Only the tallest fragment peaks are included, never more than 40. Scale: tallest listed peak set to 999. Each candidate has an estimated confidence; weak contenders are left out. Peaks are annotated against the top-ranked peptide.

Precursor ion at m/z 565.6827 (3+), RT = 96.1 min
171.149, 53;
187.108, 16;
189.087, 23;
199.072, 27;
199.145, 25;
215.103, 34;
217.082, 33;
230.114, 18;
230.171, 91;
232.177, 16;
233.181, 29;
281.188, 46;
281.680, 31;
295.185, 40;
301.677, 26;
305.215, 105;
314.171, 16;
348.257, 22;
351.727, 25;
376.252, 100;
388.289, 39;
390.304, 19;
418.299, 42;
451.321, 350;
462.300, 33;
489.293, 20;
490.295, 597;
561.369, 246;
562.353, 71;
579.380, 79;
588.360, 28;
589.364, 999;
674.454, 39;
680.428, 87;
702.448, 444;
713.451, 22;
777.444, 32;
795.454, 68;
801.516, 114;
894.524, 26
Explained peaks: 451.321: y(1); 579.380: y(2); 680.428: y(3); 795.454: y(4); 894.524: y(5); 376.252: b(1); 490.295: b(2); 589.364: b(3); 702.448: b(4); 801.516: b(5); 562.353: y(2)-17; 281.680: y(2)-17^2; 777.444: y(4)-18; 348.257: a(1); 462.300: a(2); 561.369: a(3); 674.454: a(4); 171.149: internal VV-28; 187.108: internal VD-28; 189.087: internal DT-28; 199.072: internal DT-18; 199.145: internal VV; 215.103: internal VD; 217.082: internal DT; 230.114: internal TQ; 314.171: internal VVD; 305.215: intact tag
Sequence: (+304.21)-ANVIVVDTQK(+304.21) [firm, 99%]
Mods: a TMTpro tag on the N-terminus and a TMTpro tag on K10
Precursor mass error: +2.3 ppm
Intensity explained: 89%
Bond coverage: 9 of 9
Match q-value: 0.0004
Protein match: Long-chain-fatty-acid--CoA ligase ACSBG1 (Acsbg1, Q924N5)
Species: Rattus norvegicus
Residues the ladder does not order: none

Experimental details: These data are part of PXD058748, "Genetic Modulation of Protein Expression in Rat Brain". The material is from Rattus norvegicus. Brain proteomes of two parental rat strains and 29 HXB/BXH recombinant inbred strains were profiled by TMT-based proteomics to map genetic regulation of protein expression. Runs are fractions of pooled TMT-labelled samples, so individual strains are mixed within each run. Experimental condition: material: whole brain. Proteolysis was carried out with trypsin. The instrument was Orbitrap Fusion, and the fragmentation method was HCD.